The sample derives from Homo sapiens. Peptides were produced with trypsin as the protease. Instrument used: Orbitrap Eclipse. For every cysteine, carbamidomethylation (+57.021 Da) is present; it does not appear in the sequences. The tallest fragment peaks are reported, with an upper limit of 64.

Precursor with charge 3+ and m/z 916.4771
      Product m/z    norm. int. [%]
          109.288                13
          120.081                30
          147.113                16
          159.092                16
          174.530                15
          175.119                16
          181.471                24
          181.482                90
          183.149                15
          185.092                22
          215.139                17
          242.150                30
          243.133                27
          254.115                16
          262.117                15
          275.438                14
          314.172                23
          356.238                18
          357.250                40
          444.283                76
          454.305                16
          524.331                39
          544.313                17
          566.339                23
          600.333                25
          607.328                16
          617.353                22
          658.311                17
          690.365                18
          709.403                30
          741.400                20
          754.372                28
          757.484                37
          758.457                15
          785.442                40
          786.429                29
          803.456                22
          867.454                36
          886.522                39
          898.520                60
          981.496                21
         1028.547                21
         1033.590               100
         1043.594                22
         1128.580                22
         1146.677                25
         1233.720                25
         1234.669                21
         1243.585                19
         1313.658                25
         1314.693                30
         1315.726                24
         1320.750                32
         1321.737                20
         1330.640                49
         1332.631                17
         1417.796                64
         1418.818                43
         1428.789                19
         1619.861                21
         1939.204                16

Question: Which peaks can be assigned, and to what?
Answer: y1 (147.113), y3 (357.250), y4 (444.283), y7 (757.484), y8 (886.522), y9 (1033.590), y10 (1146.677), y11 (1233.720), y11++ (617.353), y12 (1320.750), y13 (1417.796), y13++ (709.403), y15 (1619.861), b2 (243.133), b3 (314.172), b9 (754.372), b10 (867.454), b11 (981.496), b12 (1128.580), b13 (1243.585), b14 (1330.640), a2 (215.139), PS internal (185.092), NF internal (262.117), imm F (120.081)

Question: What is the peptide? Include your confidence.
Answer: LEAAGGPSALNFDSPSSLFESLISPIK
Confidence in the match: confident, 99%
Other possibilities: none